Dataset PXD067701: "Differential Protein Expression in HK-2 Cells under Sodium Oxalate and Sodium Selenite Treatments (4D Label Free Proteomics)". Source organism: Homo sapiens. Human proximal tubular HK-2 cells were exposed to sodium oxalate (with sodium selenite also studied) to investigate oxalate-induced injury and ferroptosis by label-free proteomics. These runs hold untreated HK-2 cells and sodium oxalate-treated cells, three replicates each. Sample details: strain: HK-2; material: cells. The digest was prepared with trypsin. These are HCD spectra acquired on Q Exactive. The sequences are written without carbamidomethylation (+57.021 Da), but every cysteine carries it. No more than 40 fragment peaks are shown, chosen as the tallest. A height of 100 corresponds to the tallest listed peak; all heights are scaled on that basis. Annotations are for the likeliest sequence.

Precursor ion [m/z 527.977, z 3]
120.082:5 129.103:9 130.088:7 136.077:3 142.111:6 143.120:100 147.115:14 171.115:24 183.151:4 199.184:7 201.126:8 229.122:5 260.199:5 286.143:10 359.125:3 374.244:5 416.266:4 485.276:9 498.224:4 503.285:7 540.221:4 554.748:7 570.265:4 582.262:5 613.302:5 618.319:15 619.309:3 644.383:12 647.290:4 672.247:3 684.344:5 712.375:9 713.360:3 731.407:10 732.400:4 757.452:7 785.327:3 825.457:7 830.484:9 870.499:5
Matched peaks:
m/z 416.266: y3 +IQR
m/z 644.383: y5 +DL
m/z 757.452: y6 +I
m/z 613.302: b5
m/z 712.375: b6 +V
m/z 825.457: b7 +L
Interpretation: ERPETVLIDLIQR - fairly confident, 90%
Chemical formula: C69H120N20O22
Matched intensity: 12%
Bond coverage: 5 of 12
From protein: Serine/threonine-protein kinase TAO1 (TAOK1, Q7L7X3)
Protein's organism: Homo sapiens
Measured neutral mass: 1580.909 Da
Order not shown by the fragments: E1-T5, D9-L10, I11-R13